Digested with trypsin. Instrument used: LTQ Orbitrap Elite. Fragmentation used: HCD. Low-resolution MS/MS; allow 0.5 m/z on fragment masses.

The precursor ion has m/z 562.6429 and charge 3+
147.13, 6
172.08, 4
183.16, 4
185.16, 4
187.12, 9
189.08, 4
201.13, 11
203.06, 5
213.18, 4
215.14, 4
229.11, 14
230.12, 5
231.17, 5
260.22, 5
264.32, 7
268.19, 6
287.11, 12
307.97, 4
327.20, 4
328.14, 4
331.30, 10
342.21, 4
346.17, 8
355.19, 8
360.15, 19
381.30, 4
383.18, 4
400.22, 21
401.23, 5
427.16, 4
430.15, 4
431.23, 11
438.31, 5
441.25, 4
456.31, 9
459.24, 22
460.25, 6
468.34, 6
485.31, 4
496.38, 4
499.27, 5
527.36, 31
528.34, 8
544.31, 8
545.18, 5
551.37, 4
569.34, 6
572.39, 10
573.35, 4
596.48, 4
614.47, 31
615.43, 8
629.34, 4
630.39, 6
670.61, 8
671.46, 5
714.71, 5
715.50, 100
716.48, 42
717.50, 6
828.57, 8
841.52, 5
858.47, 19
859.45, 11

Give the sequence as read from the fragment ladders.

The precursor's neutral mass is 1684.907 Da, given m/z 562.6429 and charge 3+.

Reading the y ions from the C-terminus, with water plus a proton (19.018) as the start:
y1 147.13: +128.11 = K/Q
y2 260.22: +113.09 = L/I
y3 331.30: +71.08 = A
y5 527.36: +196.06 = possibly P + V
y6 614.47: +87.11 = S
y7 715.50: +101.03 = T
y8 828.57: +113.07 = L/I
MH+ exceeds the last y ion by 857.34, corresponding to a stretch of undetermined residues

The b-ion series, read from the N-terminus, with a start of 1.007 (one proton):
b2 229.11: +228.10 = possibly D + L/I, or E + V, or M + P, or N + N
b3 360.15: +131.04 = M
b4 459.24: +99.09 = V
b5 572.39: +113.15 = L/I
b6 629.34: +56.95 = G
b8 858.47: +229.13 = possibly D + N, or K/Q + T

The steps fix {228.10}MVLG{229.13}LTS{196.06}AL(K/Q), where a mass stands for residues that they leave open. L stands for leucine or isoleucine, which have the same mass.

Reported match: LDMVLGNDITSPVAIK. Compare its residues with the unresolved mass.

Gap 228.10 -> LD (228.111)
Gap 229.13 -> ND (229.070)
Gap 196.06 -> PV (196.121)
The whole peptide comes to 1684.907 Da, against 1684.907 measured.

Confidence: high, 99%
Fragment ions:
147.13 → y1
201.13 → a2
229.11 → b2
260.22 → y2
331.30 → y3
342.21 → b3-H2O
360.15 → b3
431.23 → a4
441.25 → b4-H2O
459.24 → b4
460.25 → b4 13C
527.36 → y5
528.34 → y5 13C
572.39 → b5
573.35 → b5 13C
614.47 → y6
615.43 → y6 13C
629.34 → b6
715.50 → y7
716.48 → y7 13C
828.57 → y8
858.47 → b8
859.45 → b8 13C